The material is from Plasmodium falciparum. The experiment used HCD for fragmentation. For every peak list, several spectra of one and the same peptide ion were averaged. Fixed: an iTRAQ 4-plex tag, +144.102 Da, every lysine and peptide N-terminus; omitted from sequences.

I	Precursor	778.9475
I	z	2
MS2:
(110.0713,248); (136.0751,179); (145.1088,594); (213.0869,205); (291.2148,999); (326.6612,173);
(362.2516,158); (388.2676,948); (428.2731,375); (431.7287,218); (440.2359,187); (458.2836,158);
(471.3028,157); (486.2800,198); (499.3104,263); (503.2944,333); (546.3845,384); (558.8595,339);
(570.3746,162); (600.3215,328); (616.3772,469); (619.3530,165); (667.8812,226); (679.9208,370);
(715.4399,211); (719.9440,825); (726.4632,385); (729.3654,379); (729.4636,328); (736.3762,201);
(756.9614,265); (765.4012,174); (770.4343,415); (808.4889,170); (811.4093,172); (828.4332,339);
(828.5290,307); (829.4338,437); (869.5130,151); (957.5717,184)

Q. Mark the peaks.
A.
145.11,tag ion
616.38,y(5)+
770.43,precursor-NH3++
729.37,b(5)+
828.43,b(6)+
503.29,y(4)+
600.32,b(4)+
729.46,y(6)+
828.53,y(7)+
486.28,b(3)+
957.57,y(8)+
811.41,b(6)-NH3+
458.28,a(3)+

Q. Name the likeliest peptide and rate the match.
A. {"INNNEVILTINR": "very high"}